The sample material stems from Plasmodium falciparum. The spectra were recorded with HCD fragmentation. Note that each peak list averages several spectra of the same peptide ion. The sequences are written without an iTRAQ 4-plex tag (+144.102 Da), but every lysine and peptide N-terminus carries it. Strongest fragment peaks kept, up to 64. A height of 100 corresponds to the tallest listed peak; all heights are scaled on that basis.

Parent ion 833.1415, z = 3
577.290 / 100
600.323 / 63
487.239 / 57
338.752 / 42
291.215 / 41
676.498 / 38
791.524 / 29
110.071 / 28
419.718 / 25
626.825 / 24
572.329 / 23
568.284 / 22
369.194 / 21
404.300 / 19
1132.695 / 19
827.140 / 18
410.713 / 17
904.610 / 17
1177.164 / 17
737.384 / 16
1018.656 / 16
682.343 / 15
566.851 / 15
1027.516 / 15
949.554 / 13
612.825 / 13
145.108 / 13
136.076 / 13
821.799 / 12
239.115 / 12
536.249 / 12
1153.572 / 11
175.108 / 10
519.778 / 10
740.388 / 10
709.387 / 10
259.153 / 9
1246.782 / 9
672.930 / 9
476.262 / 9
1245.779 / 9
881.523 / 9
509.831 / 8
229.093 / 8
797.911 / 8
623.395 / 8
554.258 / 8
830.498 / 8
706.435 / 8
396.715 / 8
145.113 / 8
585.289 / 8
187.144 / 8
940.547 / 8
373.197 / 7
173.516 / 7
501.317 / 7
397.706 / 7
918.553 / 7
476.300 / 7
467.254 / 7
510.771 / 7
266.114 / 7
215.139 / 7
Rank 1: NNNIHTLSDVLNNIDKIK (prob. 99%)
Modifications: only the fixed ones
Calculated mass: 2496.4026 Da
Fragment ions:
577.290 / 100 b9(2+)
600.323 / 63 b4
487.239 / 57 b3
338.752 / 42 y3(2+)
291.215 / 41 y1
676.498 / 38 y3
791.524 / 29 y4
110.071 / 28 Imm-H
419.718 / 25 b6(2+)
626.825 / 24 b10(2+)
572.329 / 23 a4
568.284 / 22 b9-H2O(2+)
369.194 / 21 b5(2+)
404.300 / 19 y2
1132.695 / 19 y7
827.140 / 18 p-H2O(3+)
410.713 / 17 b6-H2O(2+)
904.610 / 17 y5
1177.164 / 17 unassigned
737.384 / 16 b5
1018.656 / 16 y6
682.343 / 15 unassigned
566.851 / 15 y7(2+)
1027.516 / 15 unassigned
949.554 / 13 y14(2+)
612.825 / 13 unassigned
145.108 / 13 whole tag
136.076 / 13 unassigned
821.799 / 12 unassigned
239.115 / 12 int(HT)
536.249 / 12 unassigned
1153.572 / 11 b9
175.108 / 10 unassigned
519.778 / 10 b8(2+)
740.388 / 10 b12(2+)
709.387 / 10 a5
259.153 / 9 b1
1246.782 / 9 y8+i
672.930 / 9 y9(2+)
476.262 / 9 b7(2+)
1245.779 / 9 y8
881.523 / 9 unassigned
509.831 / 8 y6(2+)
229.093 / 8 int(NN)
797.911 / 8 unassigned
623.395 / 8 y8(2+)
554.258 / 8 unassigned
830.498 / 8 y12(2+)
706.435 / 8 unassigned
396.715 / 8 unassigned
145.113 / 8 unassigned
585.289 / 8 unassigned
187.144 / 8 int(TL-CO)
940.547 / 8 y14-H2O(2+)
373.197 / 7 b2
173.516 / 7 unassigned
501.317 / 7 y6-NH3(2+)
397.706 / 7 unassigned
918.553 / 7 unassigned
476.300 / 7 unassigned
467.254 / 7 b7-H2O(2+)
510.771 / 7 b8-H2O(2+)
266.114 / 7 unassigned
215.139 / 7 int(TL)